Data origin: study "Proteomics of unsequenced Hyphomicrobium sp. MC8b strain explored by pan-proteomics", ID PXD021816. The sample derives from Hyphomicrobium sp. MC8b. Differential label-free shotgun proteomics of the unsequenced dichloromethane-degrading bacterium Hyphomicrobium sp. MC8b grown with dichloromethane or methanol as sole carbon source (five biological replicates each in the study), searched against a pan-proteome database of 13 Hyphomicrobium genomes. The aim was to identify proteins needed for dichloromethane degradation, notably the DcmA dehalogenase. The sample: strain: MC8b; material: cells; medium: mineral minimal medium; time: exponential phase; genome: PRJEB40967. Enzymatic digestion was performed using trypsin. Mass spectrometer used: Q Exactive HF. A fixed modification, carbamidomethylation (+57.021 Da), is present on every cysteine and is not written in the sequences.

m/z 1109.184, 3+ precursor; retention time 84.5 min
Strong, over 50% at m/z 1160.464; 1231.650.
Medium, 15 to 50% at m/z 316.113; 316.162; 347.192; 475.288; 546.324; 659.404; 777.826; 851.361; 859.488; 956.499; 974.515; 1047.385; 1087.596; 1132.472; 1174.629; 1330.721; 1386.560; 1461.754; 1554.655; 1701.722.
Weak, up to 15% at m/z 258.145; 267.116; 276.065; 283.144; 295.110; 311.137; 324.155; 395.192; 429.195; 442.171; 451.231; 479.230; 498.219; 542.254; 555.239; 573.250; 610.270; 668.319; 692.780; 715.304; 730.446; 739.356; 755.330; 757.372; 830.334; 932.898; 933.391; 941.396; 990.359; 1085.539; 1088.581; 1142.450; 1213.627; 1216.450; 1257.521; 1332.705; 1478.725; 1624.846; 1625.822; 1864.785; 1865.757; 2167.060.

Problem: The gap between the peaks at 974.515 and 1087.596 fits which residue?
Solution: The residue mass of leucine or isoleucine (L/I) is 113.084, which matches the gap of 113.081.

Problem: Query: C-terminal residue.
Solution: Lysine, written K.

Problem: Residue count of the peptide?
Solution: 30 residues.

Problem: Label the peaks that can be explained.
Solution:
ion	m/z
y2-H2O	258.145
internal YM-CO	267.116
internal CN(+0.98)	276.065
internal FY-CO	283.144
internal YM	295.110
internal FY	311.137
internal DEA	316.113
internal PEP	324.155
y3	347.192
internal PEPA	395.192
internal IDEA	429.195
y4	475.288
internal PAFY	479.230
y5	546.324
internal PAFYM	610.270
y6	659.404
y7	730.446
b14²⁺	777.826
b15²⁺	851.361
y8	859.488
b16²⁺	932.898
y9-H2O	956.499
y9	974.515
b9	1047.385
y10	1087.596
a10	1132.472
b10-H2O	1142.450
b10	1160.464
y11	1174.629
y12	1231.650
b11	1257.521
y13	1330.721
b12	1386.560
y14	1461.754
b14	1554.655
b15	1701.722
b16	1864.785

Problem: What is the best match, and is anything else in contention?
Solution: GLCN(+0.98)GEYDHLPEPAFYMVGSIDEAIAKAEK (strong)

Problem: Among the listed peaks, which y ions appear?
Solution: y3, y4, y5, y6, y7, y8, y9, y10, y11, y12, y13 and y14.

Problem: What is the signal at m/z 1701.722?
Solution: Ion b15 is the peak at m/z 1701.722: the first 15 residues (GLCNGEYDHLPEPAF), charge 1+.